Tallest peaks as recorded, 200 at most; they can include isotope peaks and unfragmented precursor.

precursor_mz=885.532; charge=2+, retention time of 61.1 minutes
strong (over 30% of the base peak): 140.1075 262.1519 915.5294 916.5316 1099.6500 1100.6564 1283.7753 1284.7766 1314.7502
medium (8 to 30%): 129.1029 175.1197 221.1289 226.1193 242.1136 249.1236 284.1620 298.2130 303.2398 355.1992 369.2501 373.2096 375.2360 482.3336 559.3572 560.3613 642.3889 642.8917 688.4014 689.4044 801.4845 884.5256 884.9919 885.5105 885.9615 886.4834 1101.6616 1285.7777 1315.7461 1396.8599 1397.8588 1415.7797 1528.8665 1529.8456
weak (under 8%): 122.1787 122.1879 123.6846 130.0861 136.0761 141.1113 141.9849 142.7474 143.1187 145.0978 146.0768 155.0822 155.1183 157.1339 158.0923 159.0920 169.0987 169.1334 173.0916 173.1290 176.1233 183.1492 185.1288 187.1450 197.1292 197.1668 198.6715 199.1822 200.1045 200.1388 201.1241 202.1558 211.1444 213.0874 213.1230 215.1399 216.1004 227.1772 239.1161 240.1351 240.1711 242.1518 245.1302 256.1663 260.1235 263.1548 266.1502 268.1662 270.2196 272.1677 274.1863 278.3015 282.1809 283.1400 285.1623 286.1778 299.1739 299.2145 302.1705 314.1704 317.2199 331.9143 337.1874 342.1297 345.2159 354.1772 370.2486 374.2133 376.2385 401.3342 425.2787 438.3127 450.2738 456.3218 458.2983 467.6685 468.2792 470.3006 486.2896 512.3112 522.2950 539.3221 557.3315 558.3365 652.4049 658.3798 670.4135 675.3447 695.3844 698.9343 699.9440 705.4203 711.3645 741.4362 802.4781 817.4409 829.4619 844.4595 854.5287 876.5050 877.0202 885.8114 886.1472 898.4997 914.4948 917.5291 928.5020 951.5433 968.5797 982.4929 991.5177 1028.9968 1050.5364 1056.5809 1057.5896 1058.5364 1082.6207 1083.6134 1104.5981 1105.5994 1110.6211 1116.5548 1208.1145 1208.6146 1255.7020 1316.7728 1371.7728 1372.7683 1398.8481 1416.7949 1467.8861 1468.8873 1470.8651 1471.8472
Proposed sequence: KILTPIIFK[Propionyl]EENLR (0.40)
Assigned peaks: y1 = 175.1197 | y6 = 844.4595 | y7 = 991.5177 | y8 = 1104.5981 | y10 = 1314.7502 | y11 = 1415.7797 | y12 = 1528.8665 | b4 = 456.3218 | y1-NH3 = 158.0923 | b4-H2O = 438.3127 | p-NH3^2 = 877.0202 | y1 iso1 = 176.1233 | y8 iso1 = 1105.5994 | y10 iso1 = 1315.7461 | y11 iso1 = 1416.7949

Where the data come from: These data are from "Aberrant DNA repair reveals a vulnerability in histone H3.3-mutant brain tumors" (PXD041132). This sample is of Homo sapiens origin. Protein digestion was performed with trypsin. The measurements used Q Exactive HF as the mass spectrometer and HCD for fragmentation.